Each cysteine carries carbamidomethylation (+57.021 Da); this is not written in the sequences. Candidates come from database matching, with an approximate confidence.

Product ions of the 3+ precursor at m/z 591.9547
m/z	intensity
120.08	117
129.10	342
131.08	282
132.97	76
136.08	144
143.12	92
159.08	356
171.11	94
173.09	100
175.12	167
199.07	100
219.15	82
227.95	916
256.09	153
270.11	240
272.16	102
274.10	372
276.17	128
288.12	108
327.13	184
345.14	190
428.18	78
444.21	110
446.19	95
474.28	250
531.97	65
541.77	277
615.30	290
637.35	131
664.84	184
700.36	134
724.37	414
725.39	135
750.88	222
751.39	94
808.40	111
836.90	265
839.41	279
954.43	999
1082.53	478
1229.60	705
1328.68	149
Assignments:
* 175.12 = y1+ +R
* 474.28 = y3+ +WI
* 637.35 = y4+ +Y
* 724.37 = y5+ +S
* 839.41 = y6+ +D
* 954.43 = y7+ +D
* 1082.53 = y8+ +K
* 541.77 = y8++
* 1229.60 = y9+ +F
* 615.30 = y9++
* 1328.68 = y10+ +V
* 664.84 = y10++
* 700.36 = y11++ +A
* 750.88 = y12++ +T
* 808.40 = y13++ +D
* 836.90 = y14++ +G
* 159.08 = b2+ +TG
* 274.10 = b3+ +D
* 446.19 = b5+ +TA
* 256.09 = b3-H2O+
* 428.18 = b5-H2O+
* 131.08 = a2+
* 143.12 = internal-AV-CO
* 171.11 = internal-AV
* 173.09 = internal-TA
* 270.11 = internal-DTA-H2O
* 276.17 = internal-FK
* 288.12 = internal-DTA
* 345.14 = internal-GDTA
* 120.08 = immonium F
* 136.08 = immonium Y
Interpretation: TGDTAVFKDDSYWIR
Reliability: 99%
Not ruled out: n/a
Molecular formula: C80H116N20O26; Intensity explained: 78%; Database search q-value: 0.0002; Observed mass: 1772.842 Da

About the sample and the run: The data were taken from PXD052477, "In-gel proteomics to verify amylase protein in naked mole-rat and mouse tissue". Species in the dataset: Mus musculus and Heterocephalus glaber. Recorded for this sample: extract: in-gel tryptic digest. Protein digestion was performed with trypsin. The peptide ions were fragmented by HCD; the mass spectrometer was Orbitrap Exploris 480.